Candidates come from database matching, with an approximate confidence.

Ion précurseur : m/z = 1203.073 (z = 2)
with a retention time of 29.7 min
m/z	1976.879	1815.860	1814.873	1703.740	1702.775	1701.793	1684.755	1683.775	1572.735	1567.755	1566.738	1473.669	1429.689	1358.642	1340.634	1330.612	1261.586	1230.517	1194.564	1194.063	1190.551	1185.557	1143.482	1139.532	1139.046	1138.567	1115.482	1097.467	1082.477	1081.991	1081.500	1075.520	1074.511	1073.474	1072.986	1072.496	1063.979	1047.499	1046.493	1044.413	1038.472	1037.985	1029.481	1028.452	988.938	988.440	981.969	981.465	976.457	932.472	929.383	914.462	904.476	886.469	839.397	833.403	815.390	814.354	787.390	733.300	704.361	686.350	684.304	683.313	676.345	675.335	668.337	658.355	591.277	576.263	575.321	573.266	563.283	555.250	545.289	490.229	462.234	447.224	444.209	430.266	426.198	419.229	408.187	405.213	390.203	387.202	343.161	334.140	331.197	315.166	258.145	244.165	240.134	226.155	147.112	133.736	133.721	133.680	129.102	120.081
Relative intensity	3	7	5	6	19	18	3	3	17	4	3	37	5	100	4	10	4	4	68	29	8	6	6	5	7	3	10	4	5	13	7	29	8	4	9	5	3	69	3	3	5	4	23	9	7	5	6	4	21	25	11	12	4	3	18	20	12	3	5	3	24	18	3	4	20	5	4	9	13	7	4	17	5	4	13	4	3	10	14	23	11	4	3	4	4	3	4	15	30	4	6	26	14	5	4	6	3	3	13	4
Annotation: 1358.64 (y12), 1047.50 (b9), 1194.56 (p-NH3^2), 1473.67 (y13), 331.20 (y3), 1194.06 (p-H2O^2), 1075.52 (y9), 244.17 (y2), 932.47 (b8), 704.36 (b6), 1029.48 (b9-H2O), 430.27 (y4), 976.46 (y8), 833.40 (b7), 1701.79 (y15), 686.35 (b6-H2O), 839.40 (y7), 1572.74 (y14), 573.27 (b5-H2O), 334.14 (int GEF), 240.13 (b2-H2O), 444.21 (b4), 545.29 (y5), 591.28 (b5), 129.10 (y1-H2O), 914.46 (b8-H2O), 815.39 (b7-H2O), 426.20 (b4-H2O), 1330.61 (b12), 447.22 (int GEFI), 1072.99 (b19-NH3^2), 1190.55 (y10), 1081.50 (b19^2), 988.94 (b17^2+i), 258.15 (b2), 981.97 (y17^2+i), 1814.87 (y16), 563.28 (a5), 1429.69 (b13), 988.44 (b17^2), 226.16 (y2-H2O), 315.17 (b3), 904.48 (a8), 390.20 (int EFI), 1340.63 (y12-H2O), 147.11 (y1), 981.47 (y17^2), 120.08 (imm(F)), 1567.76 (b14+i), 683.31 (int PADVHY), 1261.59 (y11), 462.23 (int KGEF), 1683.78 (y15-H2O), 1566.74 (b14), 1684.76 (y15-NH3)
Peptide: EKGEFIEVDPADVHYMDVSPK
Est. probability: 99%
Modified residues: none; Formula: C107H161N25O36S; Backbone bonds with an ion: 18 of 20; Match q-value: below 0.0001; Protein match: DNA-directed RNA polymerase subunit beta (rpoB, B2UQY2); Position in protein: 572-592

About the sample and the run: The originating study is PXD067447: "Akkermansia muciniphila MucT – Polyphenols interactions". Origin (species): Akkermansia muciniphila ATCC BAA-835. The proteins underwent trypsin digestion. Run on Orbitrap Exploris 480, fragmented with HCD.